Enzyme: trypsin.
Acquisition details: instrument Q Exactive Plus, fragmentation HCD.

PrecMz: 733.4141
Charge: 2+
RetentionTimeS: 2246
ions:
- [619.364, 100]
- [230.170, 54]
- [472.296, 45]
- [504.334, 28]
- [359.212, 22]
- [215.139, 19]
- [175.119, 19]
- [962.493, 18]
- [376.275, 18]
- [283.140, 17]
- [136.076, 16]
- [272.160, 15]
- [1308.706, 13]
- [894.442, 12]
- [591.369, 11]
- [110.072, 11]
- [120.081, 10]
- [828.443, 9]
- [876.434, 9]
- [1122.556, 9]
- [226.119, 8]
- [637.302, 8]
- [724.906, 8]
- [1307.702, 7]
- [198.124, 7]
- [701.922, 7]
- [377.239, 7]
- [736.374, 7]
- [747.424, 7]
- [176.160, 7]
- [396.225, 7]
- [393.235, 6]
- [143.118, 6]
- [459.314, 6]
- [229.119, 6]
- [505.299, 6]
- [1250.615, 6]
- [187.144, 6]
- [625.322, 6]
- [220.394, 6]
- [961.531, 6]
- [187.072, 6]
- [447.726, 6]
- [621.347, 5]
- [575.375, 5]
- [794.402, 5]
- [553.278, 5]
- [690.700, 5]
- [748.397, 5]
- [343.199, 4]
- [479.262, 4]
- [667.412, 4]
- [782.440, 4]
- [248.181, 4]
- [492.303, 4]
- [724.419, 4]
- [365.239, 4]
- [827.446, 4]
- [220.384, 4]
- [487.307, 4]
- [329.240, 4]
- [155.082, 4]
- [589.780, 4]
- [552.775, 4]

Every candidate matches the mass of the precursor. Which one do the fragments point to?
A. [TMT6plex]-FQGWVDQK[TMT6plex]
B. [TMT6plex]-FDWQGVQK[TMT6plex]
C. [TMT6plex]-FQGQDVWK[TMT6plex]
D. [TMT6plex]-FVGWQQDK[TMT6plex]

Option A. Matching b and y ions: 8 for A, 4 for B, 4 for C and 4 for D.

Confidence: very high
Fragment matches: immonium F = 120.081; cleaved tag = 230.170; y1+ = 376.275; b1+ = 377.239; y2-NH3+ = 487.307; y2+ = 504.334; b2+ = 505.299; y3+ = 619.364; prec-NH3++ = 724.906; b4+ = 748.397; y6+ = 961.531; b6+ = 962.493